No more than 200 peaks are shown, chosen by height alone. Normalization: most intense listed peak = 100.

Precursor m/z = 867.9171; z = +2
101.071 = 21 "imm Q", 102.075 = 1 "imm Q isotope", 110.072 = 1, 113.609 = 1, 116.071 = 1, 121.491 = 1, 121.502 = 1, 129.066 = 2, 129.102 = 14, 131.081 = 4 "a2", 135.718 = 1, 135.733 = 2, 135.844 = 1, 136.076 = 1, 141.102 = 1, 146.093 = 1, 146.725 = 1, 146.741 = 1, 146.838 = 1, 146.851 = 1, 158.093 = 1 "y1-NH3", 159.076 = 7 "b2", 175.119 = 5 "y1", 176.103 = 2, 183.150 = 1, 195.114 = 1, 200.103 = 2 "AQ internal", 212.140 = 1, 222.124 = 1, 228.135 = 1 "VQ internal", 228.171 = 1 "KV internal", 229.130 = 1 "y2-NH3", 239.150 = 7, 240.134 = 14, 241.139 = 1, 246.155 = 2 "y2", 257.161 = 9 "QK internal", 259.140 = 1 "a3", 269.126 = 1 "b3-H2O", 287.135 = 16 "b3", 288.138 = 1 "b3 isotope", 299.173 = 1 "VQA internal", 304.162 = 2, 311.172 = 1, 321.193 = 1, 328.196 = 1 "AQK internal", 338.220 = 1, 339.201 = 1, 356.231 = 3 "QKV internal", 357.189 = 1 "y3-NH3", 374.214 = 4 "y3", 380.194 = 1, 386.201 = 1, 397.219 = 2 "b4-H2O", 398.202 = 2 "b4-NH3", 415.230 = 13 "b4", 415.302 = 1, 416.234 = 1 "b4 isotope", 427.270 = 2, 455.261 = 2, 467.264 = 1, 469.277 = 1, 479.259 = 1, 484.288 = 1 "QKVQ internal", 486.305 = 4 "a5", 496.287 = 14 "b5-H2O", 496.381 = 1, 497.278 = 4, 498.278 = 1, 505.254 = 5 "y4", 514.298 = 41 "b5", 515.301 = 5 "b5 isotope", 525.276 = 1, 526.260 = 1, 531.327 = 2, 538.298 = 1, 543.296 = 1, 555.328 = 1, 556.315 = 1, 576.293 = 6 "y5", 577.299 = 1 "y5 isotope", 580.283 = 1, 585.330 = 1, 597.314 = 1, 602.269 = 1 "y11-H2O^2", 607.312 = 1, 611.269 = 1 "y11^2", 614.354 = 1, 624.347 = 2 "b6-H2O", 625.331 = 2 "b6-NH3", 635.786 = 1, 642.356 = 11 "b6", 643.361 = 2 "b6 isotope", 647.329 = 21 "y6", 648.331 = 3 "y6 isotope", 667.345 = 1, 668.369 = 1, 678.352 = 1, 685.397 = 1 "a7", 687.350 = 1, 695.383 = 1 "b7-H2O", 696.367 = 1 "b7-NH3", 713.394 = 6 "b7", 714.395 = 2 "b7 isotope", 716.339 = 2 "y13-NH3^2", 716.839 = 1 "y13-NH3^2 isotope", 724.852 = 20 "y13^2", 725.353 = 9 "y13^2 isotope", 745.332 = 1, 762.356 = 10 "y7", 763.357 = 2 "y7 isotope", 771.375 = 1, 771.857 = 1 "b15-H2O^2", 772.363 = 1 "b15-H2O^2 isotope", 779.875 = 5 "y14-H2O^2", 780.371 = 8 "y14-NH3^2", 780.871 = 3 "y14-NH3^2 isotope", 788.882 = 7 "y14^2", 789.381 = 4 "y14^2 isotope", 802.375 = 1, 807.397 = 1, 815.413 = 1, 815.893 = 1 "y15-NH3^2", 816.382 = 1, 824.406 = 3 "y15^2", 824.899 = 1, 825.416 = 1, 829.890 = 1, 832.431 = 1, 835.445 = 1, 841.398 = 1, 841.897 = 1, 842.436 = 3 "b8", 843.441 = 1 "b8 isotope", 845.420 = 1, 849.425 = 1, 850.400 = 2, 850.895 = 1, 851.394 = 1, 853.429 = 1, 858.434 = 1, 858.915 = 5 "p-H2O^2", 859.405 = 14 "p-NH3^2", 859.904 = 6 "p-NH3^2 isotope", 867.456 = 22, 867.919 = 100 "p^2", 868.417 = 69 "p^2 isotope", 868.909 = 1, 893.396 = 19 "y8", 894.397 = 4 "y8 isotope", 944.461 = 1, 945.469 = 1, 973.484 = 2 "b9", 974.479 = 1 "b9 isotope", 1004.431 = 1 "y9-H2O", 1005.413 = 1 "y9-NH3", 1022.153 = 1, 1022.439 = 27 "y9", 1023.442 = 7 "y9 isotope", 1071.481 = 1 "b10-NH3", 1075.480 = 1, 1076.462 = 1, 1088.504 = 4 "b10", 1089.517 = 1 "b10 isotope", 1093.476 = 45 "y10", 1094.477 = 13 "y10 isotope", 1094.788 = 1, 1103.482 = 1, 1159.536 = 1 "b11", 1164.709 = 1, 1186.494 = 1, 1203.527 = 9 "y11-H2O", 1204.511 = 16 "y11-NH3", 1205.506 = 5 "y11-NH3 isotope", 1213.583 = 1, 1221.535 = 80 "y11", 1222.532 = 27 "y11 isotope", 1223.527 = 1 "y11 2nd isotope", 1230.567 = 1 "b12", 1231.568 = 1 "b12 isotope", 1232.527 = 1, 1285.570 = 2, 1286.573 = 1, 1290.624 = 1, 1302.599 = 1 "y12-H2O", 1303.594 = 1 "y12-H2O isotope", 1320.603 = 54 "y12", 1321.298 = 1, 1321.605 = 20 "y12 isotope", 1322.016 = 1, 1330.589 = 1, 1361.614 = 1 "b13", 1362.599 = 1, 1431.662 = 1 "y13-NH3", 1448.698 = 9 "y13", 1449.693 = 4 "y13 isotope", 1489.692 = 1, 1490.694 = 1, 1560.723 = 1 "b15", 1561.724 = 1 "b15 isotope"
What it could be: {"SAQKVQAEMDAAMQAR": 0.99}
PTMs: none
Molecular formula: C69H119N23O25S2
Monoisotopic mass: 1733.8189 Da
Cleavages seen: 15 of 15
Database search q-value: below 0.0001
Taxon: Akkermansia muciniphila
Measured neutral mass: 1733.820 Da
Order taken from the database: none

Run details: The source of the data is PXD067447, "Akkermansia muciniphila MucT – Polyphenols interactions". The sample is from Akkermansia muciniphila ATCC BAA-835. Sample details: strain: MucT (ATCC BAA-835); material: cells; medium: basal medium; treatment: vehicle control; time: 21 h. For digestion, trypsin was used. Precursors were fragmented using HCD; instrument: Orbitrap Exploris 480.